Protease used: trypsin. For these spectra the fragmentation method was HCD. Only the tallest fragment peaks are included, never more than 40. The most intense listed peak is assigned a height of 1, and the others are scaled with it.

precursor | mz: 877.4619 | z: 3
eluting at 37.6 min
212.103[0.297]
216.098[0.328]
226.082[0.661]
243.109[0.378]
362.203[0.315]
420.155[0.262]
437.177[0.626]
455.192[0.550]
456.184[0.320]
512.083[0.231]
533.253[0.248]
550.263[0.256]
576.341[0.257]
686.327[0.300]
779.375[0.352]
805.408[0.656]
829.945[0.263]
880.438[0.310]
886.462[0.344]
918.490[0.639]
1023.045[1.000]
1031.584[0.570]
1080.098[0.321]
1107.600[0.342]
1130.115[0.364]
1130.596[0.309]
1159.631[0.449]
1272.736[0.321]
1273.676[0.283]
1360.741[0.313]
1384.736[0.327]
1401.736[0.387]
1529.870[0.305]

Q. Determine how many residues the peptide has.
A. Length: 23 residues.

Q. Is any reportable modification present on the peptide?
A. The answer is no.

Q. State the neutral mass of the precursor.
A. 2629.364 Da, from (m/z − 1.00728) × 3.

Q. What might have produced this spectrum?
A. ENQTISLADEKEIQILNDLTSQK
Assignment confidence: near certain, 99%

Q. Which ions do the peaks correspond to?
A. [(362.203, "y3"), (576.341, "y5"), (805.408, "y7"), (918.490, "y8"), (1031.584, "y9"), (1159.631, "y10"), (1272.736, "y11"), (1401.736, "y12"), (1529.870, "y13"), (829.945, "y14²⁺"), (1023.045, "y18²⁺"), (1130.115, "y20²⁺"), (1384.736, "y12-NH3"), (226.082, "b2-H2O"), (455.192, "b4-H2O"), (216.098, "a2"), (243.109, "internal NQ")]

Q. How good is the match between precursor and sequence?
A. m/z calculated: 877.4555. Resulting error: +7.3 ppm.